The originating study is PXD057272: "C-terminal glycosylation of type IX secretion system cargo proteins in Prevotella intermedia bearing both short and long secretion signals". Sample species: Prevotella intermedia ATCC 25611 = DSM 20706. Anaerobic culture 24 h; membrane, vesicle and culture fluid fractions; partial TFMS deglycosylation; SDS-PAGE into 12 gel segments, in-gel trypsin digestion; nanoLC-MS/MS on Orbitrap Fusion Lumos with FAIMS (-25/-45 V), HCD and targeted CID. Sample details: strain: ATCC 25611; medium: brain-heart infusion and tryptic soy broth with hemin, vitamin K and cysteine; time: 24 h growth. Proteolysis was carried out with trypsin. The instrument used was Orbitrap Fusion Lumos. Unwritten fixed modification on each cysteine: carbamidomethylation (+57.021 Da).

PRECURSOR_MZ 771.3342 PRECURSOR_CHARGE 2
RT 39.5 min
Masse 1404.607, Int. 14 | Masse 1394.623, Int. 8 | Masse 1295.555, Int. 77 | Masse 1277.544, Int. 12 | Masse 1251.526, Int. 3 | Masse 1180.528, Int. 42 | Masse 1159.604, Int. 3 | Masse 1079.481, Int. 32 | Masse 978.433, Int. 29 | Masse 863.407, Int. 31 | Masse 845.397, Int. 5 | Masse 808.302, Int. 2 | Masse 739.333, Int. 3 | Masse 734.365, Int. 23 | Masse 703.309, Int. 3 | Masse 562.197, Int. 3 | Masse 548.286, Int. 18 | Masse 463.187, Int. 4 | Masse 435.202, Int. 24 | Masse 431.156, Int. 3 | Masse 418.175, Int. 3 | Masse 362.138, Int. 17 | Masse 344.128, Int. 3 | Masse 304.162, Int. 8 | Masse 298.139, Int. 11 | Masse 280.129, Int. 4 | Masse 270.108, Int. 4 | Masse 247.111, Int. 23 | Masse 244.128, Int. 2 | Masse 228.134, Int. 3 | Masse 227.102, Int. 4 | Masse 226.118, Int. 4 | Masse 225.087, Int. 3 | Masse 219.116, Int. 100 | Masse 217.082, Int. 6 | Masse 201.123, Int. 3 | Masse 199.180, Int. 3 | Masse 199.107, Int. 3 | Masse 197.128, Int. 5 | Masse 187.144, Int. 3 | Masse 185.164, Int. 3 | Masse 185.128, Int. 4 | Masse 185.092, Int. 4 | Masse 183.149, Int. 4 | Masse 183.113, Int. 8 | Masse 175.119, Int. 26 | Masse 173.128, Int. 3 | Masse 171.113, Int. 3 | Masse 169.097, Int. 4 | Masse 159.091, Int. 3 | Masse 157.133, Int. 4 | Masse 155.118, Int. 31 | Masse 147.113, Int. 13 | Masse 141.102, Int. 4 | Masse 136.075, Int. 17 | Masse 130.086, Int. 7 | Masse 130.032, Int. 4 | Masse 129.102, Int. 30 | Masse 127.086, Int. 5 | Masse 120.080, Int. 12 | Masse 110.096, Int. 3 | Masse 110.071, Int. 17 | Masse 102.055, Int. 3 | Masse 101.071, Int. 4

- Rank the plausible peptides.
  M[+15.9949]VDTTDEWIMER, 0.99

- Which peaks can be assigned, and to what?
  m/z 219.116: a2
m/z 1295.555: y10
m/z 1180.528: y9
m/z 1079.481: y8
m/z 863.407: y6
m/z 978.433: y7
m/z 175.119: y1
m/z 435.202: y3
m/z 734.365: y5
m/z 247.111: b2
m/z 548.286: y4
m/z 362.138: b3
m/z 1277.544: y10-H2O
m/z 298.139: b3-CH4SO
m/z 183.113: b2-CH4SO
m/z 1394.623: y11
m/z 304.162: y2
m/z 217.082: int(DT)
m/z 845.397: y6-H2O
m/z 463.187: b4
m/z 739.333: p-CH4SO(2+)
m/z 418.175: y3-NH3
m/z 344.128: b3-H2O
m/z 159.091: W immonium
m/z 431.156: int(DEW)
m/z 102.055: E immonium
m/z 808.302: b7

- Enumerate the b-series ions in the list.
  b2, b3, b4 and b7.